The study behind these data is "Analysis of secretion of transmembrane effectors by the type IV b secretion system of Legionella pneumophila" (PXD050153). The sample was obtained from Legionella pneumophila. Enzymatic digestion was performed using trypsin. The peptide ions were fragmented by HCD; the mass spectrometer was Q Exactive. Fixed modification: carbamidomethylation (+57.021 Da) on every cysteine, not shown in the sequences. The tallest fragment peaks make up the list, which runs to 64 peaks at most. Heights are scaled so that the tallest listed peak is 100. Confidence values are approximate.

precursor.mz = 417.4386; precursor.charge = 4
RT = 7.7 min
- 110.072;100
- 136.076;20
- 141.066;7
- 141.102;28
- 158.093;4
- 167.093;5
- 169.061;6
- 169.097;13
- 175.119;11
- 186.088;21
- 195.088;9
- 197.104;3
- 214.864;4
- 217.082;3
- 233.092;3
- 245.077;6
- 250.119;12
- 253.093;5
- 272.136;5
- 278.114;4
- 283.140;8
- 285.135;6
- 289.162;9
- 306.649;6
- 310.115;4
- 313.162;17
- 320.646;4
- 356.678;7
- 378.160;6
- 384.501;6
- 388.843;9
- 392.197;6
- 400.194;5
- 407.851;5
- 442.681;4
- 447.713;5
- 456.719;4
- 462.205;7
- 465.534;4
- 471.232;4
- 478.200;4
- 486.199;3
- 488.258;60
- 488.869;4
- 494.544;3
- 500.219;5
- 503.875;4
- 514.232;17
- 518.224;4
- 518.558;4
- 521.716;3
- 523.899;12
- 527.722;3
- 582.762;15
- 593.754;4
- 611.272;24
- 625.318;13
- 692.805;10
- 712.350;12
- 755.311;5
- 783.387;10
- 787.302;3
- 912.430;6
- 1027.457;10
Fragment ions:
| m/z | ion |
|---|---|
| 175.119 | y1+ |
| 289.162 | y2+ |
| 488.258 | y4+ |
| 625.318 | y5+ |
| 313.162 | y5++ |
| 712.350 | y6+ |
| 356.678 | y6++ |
| 783.387 | y7+ |
| 392.197 | y7++ |
| 912.430 | y8+ |
| 456.719 | y8++ |
| 1027.457 | y9+ |
| 514.232 | y9++ |
| 582.762 | y10++ |
| 388.843 | y10+++ |
| 611.272 | y11++ |
| 407.851 | y11+++ |
| 692.805 | y12++ |
| 462.205 | y12+++ |
| 500.219 | y13+++ |
| 523.899 | y14+++ |
| 169.097 | b2+ |
| 283.140 | b3+ |
| 320.646 | b6++ |
| 755.311 | b7+ |
| 378.160 | b7++ |
| 442.681 | b8++ |
| 478.200 | b9++ |
| 521.716 | b10++ |
| 158.093 | y1-NH3+ |
| 272.136 | y2-NH3+ |
| 400.194 | y3-NH3+ |
| 471.232 | y4-NH3+ |
| 447.713 | y8-H2O++ |
| 486.199 | b5-NH3+ |
| 141.102 | a2+ |
| 167.093 | internal-GH-CO |
| 186.088 | internal-AN |
| 195.088 | internal-GH |
| 217.082 | internal-DE-CO |
| 245.077 | internal-DE |
| 250.119 | internal-NY-CO |
| 253.093 | internal-HD |
| 278.114 | internal-NY |
| 310.115 | internal-GHD |
| 110.072 | imm H |
| 136.076 | imm Y |
Best candidate: PANYGHDEASHAQNR
Certainty: confident, 99%
Modified residues: none
Molecular formula: C68H99N25O25
Monoisotopic mass: 1665.7244 Da
Precursor error: +0.5 ppm
Bonds covered: 13 of 14
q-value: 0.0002
Protein's organism: Legionella pneumophila
Order not shown by the fragments: A12-Q13